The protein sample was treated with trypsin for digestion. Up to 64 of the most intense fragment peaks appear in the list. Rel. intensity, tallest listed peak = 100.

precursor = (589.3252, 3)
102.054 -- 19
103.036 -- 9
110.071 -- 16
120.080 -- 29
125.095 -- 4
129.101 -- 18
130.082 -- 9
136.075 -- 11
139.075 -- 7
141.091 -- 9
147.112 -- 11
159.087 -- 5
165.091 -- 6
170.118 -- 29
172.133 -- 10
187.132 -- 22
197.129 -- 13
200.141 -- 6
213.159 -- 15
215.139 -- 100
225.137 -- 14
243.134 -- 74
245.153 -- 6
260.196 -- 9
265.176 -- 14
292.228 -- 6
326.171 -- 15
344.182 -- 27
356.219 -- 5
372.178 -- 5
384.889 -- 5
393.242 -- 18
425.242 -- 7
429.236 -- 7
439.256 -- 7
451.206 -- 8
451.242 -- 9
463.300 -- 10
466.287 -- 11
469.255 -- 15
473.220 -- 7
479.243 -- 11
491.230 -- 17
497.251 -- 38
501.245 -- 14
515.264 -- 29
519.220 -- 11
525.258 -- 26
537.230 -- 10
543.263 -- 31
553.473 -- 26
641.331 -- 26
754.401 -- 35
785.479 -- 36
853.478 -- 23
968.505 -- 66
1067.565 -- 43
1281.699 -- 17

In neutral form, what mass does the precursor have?
1764.954 Da, the result of (m/z minus 1.00728) times 3.

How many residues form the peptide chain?
The peptide is 15 residues long.

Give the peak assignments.
102.054 → Imm-E
110.071 → Imm-H
129.101 → y1-H2O
147.112 → y1
215.139 → a2
243.134 → b2
260.196 → y2
326.171 → internal LET-H2O
344.182 → internal LET
356.219 → b3
372.178 → internal ELE
429.236 → internal TLVD
473.220 → internal ELET
641.331 → y5
754.401 → y6
853.478 → y7
968.505 → y8
1067.565 → y9
1281.699 → y11

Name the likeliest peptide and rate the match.
LELETLVDVIDHELK (confidence 99%)